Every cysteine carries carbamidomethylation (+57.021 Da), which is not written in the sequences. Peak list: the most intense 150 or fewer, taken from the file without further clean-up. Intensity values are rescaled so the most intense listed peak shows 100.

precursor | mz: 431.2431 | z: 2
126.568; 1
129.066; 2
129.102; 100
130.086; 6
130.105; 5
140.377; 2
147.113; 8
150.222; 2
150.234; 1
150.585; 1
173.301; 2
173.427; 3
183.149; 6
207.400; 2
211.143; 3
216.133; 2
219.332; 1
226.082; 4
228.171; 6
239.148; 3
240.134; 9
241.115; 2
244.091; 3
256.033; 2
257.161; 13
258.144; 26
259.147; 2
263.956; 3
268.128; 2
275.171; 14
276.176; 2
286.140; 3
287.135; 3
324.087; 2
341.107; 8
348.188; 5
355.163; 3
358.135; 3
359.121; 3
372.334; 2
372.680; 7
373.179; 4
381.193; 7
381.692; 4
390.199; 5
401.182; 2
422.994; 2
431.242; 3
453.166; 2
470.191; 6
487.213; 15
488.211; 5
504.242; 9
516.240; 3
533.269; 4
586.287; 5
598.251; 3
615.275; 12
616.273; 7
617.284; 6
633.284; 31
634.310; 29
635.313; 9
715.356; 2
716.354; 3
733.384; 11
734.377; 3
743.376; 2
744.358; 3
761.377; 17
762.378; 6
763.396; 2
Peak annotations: y1-H2O = 129.102, y6 = 634.310, y7 = 733.384, y6 13C = 635.313, y1 = 147.113, b2 = 228.171, y1-NH3 = 130.086, y6-NH3 = 617.284, y1-H2O 13C = 130.105, y3 = 348.188, y5 = 533.269, y5-NH3 = 516.240, b2-NH3 = 211.143, y7-NH3 = 716.354, precursor++ = 431.242, y2-H2O = 216.133
Putative peptide: KVTGQNSK - firm
Modified residues: none
Calculated monoisotopic mass: 860.4716 Da
Mass error: +0.1 ppm
Explained intensity: 40%
Cleavages seen: 5 of 7
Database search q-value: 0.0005
From protein: Probable ATP-dependent RNA helicase DDX52 (DDX52, Q9Y2R4)
Location: 583-590
Measured neutral mass: 860.472 Da
Likely interfering peptide: VKENDQK, charge 2, m/z 430.73; its peaks: y2 = 275.171, y3 = 390.199, y4 = 504.242, b5 = 586.287, y5 = 633.284, y6 = 761.377

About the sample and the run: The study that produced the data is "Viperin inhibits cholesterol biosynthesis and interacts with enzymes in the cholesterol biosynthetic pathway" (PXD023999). Origin (species): Homo sapiens. Conditions of this sample: strain: HEK293T; material: cells; genotype: 3x-FLAG empty vector; treatment: anti-FLAG pull-down; extract: anti-FLAG immunoprecipitation. The proteins underwent trypsin digestion. Instrument and fragmentation method: Orbitrap Fusion, HCD.